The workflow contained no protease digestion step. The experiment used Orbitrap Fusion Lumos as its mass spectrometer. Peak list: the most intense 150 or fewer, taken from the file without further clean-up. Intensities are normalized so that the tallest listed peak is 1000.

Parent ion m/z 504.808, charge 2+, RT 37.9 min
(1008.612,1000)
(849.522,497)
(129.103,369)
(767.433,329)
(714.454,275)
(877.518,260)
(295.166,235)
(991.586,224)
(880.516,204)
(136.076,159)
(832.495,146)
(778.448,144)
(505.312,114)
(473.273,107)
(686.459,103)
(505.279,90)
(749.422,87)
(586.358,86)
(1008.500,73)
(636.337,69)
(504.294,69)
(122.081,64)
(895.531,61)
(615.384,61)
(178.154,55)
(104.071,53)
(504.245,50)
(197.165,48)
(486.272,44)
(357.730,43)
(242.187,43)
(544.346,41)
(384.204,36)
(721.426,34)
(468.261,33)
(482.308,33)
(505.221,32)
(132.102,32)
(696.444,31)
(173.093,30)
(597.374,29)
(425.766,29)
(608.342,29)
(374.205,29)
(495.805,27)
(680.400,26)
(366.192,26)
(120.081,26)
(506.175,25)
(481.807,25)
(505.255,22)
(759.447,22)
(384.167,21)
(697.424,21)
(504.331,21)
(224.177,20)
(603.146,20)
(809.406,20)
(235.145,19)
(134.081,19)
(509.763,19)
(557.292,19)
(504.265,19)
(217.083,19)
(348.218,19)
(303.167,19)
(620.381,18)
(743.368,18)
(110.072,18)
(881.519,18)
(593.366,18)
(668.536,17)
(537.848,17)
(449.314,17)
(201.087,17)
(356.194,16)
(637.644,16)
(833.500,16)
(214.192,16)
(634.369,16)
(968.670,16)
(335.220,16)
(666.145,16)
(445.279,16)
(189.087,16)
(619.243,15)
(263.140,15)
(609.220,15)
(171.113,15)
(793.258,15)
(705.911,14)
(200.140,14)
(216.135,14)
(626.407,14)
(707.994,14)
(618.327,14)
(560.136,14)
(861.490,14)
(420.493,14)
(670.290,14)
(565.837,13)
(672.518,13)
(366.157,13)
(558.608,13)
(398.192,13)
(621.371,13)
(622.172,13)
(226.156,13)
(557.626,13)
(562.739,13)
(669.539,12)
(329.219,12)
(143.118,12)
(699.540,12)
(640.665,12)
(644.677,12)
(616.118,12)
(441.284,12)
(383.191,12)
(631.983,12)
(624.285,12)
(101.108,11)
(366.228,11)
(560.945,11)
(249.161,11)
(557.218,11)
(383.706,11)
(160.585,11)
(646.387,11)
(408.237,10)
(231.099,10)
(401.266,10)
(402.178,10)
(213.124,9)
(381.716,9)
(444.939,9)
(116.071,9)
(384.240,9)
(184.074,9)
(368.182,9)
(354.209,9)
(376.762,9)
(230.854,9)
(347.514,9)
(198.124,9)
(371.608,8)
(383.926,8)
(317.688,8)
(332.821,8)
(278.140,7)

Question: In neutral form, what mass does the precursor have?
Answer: The expression (m/z − 1.00728) × 2 evaluates to 1007.601 Da.

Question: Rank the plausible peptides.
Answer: KLSSKAVYL
ID confidence: near certain

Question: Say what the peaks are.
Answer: precursor 1008.612; a(8) 849.522; y(7) 767.433; b(7) 714.454; b(8) 877.518; y(2) 295.166; y(8) 880.516; imm. Y 136.076; a(7) 686.459; y(7)-H2O 749.422; b(6) 615.384; b(7) 2+ 357.730; b(2) 242.187; b(5) 544.346; y(1) 132.102; b(7)-H2O 696.444; b(6)-H2O 597.374; internal-SSKA 374.205; precursor-H2O 2+ 495.805; y(6) 680.400; b(7)-NH3 697.424; b(2)-H2O 224.177; internal-SSK 303.167; y(8) isotope 881.519; y(5) 593.366; a(2) 214.192; b(3) 329.219; a(1) 101.108

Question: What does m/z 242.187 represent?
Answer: Identity of m/z 242.187: b(2) - the first 2 residues (KL), charge 1+.

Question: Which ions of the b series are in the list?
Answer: b2, b3, b5, b6, b7 and b8.

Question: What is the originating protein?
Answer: Rho guanine nucleotide exchange factor 19 (ARHGEF19, Q8IW93), residues 614 to 622.